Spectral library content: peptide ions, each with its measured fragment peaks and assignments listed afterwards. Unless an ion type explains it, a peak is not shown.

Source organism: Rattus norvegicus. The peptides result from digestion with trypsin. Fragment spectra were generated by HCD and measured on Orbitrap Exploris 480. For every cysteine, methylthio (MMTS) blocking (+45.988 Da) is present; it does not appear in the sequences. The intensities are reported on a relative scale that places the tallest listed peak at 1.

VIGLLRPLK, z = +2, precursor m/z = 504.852
129.102 0.12 (y1-H2O)
130.086 0.06 (y1-NH3)
147.113 0.12 (y1)
185.165 0.68 (a2)
213.160 0.18 (b2)
270.180 0.07 (b3)
398.773 0.06 (y7 2+)
455.315 0.14 (y8 2+)
626.434 0.14 (y5)
739.523 0.04 (y6)
779.519 0.04 (y7-NH3)
796.540 1.00 (y7)
909.628 0.10 (y8)
Est. probability: 0.99

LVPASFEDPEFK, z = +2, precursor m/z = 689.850
120.081 0.50 (immonium F)
129.102 0.40 (y1-H2O)
130.086 0.19 (y1-NH3)
147.113 0.48 (y1)
185.165 0.98 (a2)
213.160 0.36 (b2)
256.130 0.19 (PAS internal)
294.182 0.27 (y2)
520.278 0.72 (y4)
583.772 1.00 (y10 2+)
764.353 0.17 (y6)
911.421 0.20 (y7)
998.445 0.80 (y8)
1069.486 0.39 (y9)
1166.541 0.59 (y10)
Est. probability: 0.99

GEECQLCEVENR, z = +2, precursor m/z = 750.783
159.077 0.35 (a2)
175.119 0.31 (y1)
187.071 0.73 (b2)
289.163 0.21 (y2)
316.114 0.22 (b3)
517.274 0.30 (y4)
646.321 0.26 (y5)
795.312 1.00 (y6)
908.397 0.78 (y7)
Est. probability: 0.99

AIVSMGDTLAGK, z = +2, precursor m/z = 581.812
129.102 0.20 (y1-H2O)
147.113 0.21 (y1)
157.133 1.00 (a2)
185.128 0.87 (b2)
187.108 0.11 (y2-NH3)
257.161 0.14 (y3-H2O)
258.145 0.28 (y3-NH3)
275.171 0.35 (y3)
284.197 0.13 (b3)
661.343 0.34 (y7)
775.364 0.17 (b8)
792.398 0.25 (y8)
879.423 0.84 (y9)
978.485 0.62 (y10)
998.498 0.43 (b11-H2O)
Est. probability: 0.99

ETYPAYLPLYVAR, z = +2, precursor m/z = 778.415
136.076 0.61 (immonium Y)
141.103 0.10 (PA-CO internal)
169.097 0.21 (PA internal)
175.119 0.04 (y1)
203.102 0.04 (a2)
213.087 0.24 (b2-H2O)
231.097 0.12 (b2)
233.128 0.02 (YP-CO internal)
246.156 0.03 (y2)
261.123 0.04 (YP internal)
332.161 0.31 (YPA internal)
345.224 0.02 (y3)
359.717 0.02 (y6 2+)
376.150 0.12 (b3-H2O)
394.161 0.05 (b3)
445.246 0.12 (PAYL internal)
473.203 0.08 (b4-H2O)
495.224 0.02 (YPAY internal)
508.288 0.03 (y4)
544.238 0.09 (b5-H2O)
581.834 0.26 (y10 2+)
663.368 0.09 (y11 2+)
707.306 0.03 (b6-H2O)
718.424 1.00 (y6)
831.509 0.36 (y7)
994.572 0.40 (y8)
1065.609 0.24 (y9)
1162.663 0.95 (y10)
1325.714 0.04 (y11)
Est. probability: 0.99

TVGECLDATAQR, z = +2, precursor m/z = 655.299
129.103 0.03 (VG-CO internal)
157.097 0.01 (VG internal)
159.076 0.02 (GE-CO internal)
173.128 1.00 (a2)
175.118 0.04 (y1)
183.113 0.01 (b2-H2O)
187.071 0.06 (GE internal)
201.123 0.31 (b2)
240.133 0.01 (b3-H2O)
258.144 0.08 (b3)
286.142 0.01 (VGE internal)
303.177 0.01 (y2)
336.067 0.06 (GEC internal)
357.187 0.01 (y3-NH3)
359.192 0.03 (a4)
369.177 0.02 (b4-H2O)
374.213 0.04 (y3)
378.115 0.01 (CLD internal)
387.186 0.03 (b4)
449.154 0.02 (GECL internal)
475.261 0.07 (y4)
518.172 0.01 (b5-H2O)
546.301 0.16 (y5)
631.257 0.01 (b6-H2O)
646.293 0.02 (precursor-H2O 2+)
661.326 0.26 (y6)
774.410 0.14 (y7)
905.399 0.01 (y8-H2O)
923.406 0.29 (y8)
1052.448 0.08 (y9)
1091.459 0.03 (y10-H2O)
1109.471 0.92 (y10)
Est. probability: 0.99